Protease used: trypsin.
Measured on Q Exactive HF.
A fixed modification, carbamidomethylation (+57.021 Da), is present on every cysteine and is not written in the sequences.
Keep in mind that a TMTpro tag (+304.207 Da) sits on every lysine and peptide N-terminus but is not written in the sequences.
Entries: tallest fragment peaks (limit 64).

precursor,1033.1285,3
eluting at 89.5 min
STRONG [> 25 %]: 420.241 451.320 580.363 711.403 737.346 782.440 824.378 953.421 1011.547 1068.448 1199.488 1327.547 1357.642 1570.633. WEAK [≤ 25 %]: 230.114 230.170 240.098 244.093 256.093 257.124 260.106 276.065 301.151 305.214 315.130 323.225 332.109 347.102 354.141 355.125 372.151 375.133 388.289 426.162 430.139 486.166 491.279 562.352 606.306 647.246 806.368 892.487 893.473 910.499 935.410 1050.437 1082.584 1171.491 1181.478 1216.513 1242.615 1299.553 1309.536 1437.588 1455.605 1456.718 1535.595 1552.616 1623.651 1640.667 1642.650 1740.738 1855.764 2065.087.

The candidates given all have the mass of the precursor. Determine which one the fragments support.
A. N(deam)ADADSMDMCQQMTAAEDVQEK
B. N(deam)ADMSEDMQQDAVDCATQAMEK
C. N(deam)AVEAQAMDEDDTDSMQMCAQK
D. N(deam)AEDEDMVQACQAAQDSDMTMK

Best fit: B

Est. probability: 0.99
Interpreted peaks: 230.114 [int(TQ)], 244.093 [int(QD)], 257.124 [int(QQ)], 260.106 [int(MQ)], 276.065 [int(DC)], 301.151 [int(ATQ)], 305.214 [cleaved tag], 315.130 [int(QDA)], 332.109 [int(SED)], 347.102 [int(DCA)], 372.151 [int(QQD)], 375.133 [int(DMQ)], 420.241 [b1], 451.320 [y1], 491.279 [b2], 562.352 [y2-H2O], 580.363 [y2], 606.306 [b3], 711.403 [y3], 737.346 [b4], 782.440 [y4], 806.368 [b5-H2O], 824.378 [b5], 892.487 [y5-H2O], 893.473 [y5-NH3], 910.499 [y5], 935.410 [b6-H2O], 953.421 [b6], 1011.547 [y6], 1050.437 [b7-H2O], 1068.448 [b7], 1082.584 [y7], 1171.491 [a8], 1181.478 [b8-H2O], 1199.488 [b8], 1242.615 [y8], 1299.553 [a9], 1309.536 [b9-H2O], 1327.547 [b9], 1357.642 [y9], 1437.588 [b10-H2O], 1455.605 [b10], 1456.718 [y10], 1552.616 [b11-H2O], 1570.633 [b11], 1623.651 [b12-H2O], 1740.738 [b13], 1855.764 [b14]